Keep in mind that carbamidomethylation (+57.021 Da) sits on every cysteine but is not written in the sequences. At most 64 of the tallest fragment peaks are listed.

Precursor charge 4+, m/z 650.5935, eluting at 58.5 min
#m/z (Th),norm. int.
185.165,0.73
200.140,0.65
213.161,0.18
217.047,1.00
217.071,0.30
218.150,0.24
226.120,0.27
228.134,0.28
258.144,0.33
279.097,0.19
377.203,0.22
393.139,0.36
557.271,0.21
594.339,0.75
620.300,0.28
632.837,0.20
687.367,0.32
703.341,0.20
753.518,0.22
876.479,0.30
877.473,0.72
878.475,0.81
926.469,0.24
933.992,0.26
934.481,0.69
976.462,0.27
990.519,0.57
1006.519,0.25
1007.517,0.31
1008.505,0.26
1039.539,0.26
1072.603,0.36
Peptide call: KNDYVIGADHIADNRNVLTITEK
Probability correct: 90%
Modified residues: none | Monoisotopic mass: 2598.3402 Da | Precursor mass error: +1.8 ppm | Matched intensity: 31% | Precursor neutral mass: 2598.345 Da
Peak annotations: 377.203: y3, 594.339: y10^2, 687.367: y12^2, 933.992: y17^2, 990.519: y18^2, 620.300: b5, 976.462: b9, 557.271: b10^2, 258.144: y2-H2O, 226.120: b2-NH3, 393.139: int NDY

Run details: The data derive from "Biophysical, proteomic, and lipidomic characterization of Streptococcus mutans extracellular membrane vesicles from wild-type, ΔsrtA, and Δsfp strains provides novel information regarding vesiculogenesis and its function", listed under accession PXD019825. The sample was taken from Streptococcus mutans serotype C. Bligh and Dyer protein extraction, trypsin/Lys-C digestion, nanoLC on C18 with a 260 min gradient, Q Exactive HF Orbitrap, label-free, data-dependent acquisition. The sample: material: cytoplasmic membrane; medium: Terleckyj defined medium; genotype: srtA deletion. Protein cleavage by trypsin. Acquisition instrument: Q Exactive HF.